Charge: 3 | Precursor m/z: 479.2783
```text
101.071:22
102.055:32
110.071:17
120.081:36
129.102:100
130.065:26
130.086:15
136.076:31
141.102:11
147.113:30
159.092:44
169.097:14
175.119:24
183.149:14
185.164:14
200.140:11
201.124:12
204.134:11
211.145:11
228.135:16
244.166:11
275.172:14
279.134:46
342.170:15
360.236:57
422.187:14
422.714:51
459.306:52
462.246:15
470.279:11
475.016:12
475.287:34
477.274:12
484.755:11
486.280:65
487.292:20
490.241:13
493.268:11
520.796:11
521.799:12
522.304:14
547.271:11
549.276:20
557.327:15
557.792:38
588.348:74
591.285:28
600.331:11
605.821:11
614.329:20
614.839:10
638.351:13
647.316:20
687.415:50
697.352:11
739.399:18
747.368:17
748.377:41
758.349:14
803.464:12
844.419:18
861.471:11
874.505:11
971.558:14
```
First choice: VKQVIETYSLAGK - fairly confident, 90%
Molecular formula: C65H110N16O20 | Calculated monoisotopic mass: 1434.8082 Da | Precursor error: +3.4 ppm | Explained intensity: 22% | Protein: DNA polymerase III, epsilon subunit (Celly_3280, F0RF80) | Location: 367-379 | Taxon: Cellulophaga lytica
Ion assignments:
immonium Q: 101.071
immonium E: 102.055
y_1-18: 129.102
y_1-17: 130.086
immonium Y: 136.076
y_1: 147.113
y_2: 204.134
b_2-17: 211.145
y_3: 275.172
y_5: 475.287
y_6: 638.351
y_7: 739.399

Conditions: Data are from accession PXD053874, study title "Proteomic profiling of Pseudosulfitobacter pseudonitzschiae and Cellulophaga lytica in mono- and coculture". The study covers Cellulophaga lytica and Pseudosulfitobacter pseudonitzschiae. Conditions of this sample: material: cells from agar colonies; medium: RMAR agar (1.2% agar). The digesting enzyme was trypsin. Instrument: Orbitrap Exploris 480 (fragmentation by HCD).